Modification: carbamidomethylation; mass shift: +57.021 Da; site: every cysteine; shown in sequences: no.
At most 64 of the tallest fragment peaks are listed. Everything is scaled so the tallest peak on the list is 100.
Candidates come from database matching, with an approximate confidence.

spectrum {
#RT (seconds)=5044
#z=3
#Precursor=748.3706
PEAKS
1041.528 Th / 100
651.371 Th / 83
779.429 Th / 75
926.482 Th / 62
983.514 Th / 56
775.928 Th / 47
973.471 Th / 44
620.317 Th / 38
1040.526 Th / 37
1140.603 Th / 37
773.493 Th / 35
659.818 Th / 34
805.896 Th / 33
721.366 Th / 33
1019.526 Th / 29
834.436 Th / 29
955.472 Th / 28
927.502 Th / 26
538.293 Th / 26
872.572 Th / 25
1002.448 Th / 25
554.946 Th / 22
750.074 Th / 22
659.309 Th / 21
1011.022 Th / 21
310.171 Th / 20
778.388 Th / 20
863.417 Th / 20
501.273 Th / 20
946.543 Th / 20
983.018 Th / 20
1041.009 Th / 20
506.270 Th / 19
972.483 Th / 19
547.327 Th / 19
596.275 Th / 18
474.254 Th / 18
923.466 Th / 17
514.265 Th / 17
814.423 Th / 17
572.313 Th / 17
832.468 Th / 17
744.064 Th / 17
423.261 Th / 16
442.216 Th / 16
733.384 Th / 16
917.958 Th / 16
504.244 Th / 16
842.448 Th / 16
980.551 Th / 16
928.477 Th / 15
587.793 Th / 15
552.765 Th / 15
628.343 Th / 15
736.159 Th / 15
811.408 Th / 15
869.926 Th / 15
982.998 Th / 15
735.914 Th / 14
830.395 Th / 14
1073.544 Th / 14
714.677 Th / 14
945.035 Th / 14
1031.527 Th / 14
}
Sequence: YDLLQHTTMVDFQLDIYK
Confidence: 0.99
Error: -3.6 ppm
Cleavages seen: 13 of 17
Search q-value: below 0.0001
Protein: Eukaryotic translation initiation factor 3 subunit E (EDS130_LOCUS21595, A0A814RES4)
Protein positions: 42-59
Residues the ladder does not order: H6-T8, Y17-K18
Explained peaks:
m/z 310.171: y2 +YK
m/z 423.261: y3 +I
m/z 538.293: y4 +D
m/z 651.371: y5 +L
m/z 779.429: y6 +Q
m/z 926.482: y7 +F
m/z 1041.528: y8 +D
m/z 1140.603: y9 +V
m/z 805.896: y13++
m/z 869.926: y14++ +Q
m/z 983.018: y16++ +LL
m/z 1040.526: y17++ +D
m/z 972.483: b8
m/z 659.309: b11++ +MVD
m/z 917.958: y15-NH3++
m/z 1031.527: y17-H2O++
m/z 504.244: int(DFQL)

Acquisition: The sample under study is from Adineta vaga. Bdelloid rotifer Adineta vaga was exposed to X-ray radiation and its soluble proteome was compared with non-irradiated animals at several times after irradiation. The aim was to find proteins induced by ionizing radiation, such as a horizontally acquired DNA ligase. Recorded for this sample: material: whole animal soluble protein extract. Cleavage enzyme: trypsin. MS instrument: timsTOF Pro.